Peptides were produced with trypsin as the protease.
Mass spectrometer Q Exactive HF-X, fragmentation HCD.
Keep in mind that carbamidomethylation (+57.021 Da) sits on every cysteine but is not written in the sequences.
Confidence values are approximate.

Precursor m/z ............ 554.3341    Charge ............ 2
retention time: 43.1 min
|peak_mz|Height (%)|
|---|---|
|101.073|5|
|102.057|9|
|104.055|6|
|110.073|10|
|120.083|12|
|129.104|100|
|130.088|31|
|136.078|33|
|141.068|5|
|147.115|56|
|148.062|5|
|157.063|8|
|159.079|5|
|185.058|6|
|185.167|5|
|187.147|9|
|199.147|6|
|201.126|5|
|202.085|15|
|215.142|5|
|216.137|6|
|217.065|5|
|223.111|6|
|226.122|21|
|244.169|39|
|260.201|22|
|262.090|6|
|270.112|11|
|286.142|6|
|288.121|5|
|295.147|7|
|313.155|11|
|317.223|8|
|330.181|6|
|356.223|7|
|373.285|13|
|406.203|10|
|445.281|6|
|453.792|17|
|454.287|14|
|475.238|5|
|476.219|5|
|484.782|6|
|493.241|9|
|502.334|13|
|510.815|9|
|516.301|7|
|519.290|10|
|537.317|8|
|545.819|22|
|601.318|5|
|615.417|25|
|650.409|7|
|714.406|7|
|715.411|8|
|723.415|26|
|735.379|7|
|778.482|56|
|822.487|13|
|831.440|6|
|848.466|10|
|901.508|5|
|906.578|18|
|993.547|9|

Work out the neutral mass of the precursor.
Evaluating 2 × (m/z − 1.00728) gives 1106.654 Da.

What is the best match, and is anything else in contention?
SNKYIELLK (confident)

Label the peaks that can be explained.
102.06: imm E, 129.10: y1-H2O, 130.09: y1-NH3, 136.08: imm Y, 147.12: y1, 185.06: b2-NH3, 202.09: b2, 260.20: y2, 313.16: b3-NH3, 330.18: b3, 356.22: int. IEL, 373.29: y3, 406.20: int. YIE, 445.28: y7-NH3++, 453.79: y7++, 475.24: b4-H2O, 476.22: b4-NH3, 502.33: y4, 510.82: y8++, 519.29: int. YIEL, 545.82: parent-NH3++, 615.42: y5, 735.38: b6, 778.48: y6, 831.44: b7-NH3, 848.47: b7, 906.58: y7
Looks chimeric with: ASEVGTTFGIK [z=2] - 159.08: b2, 288.12: b3, 317.22: y3, 723.42: y7, 822.49: y8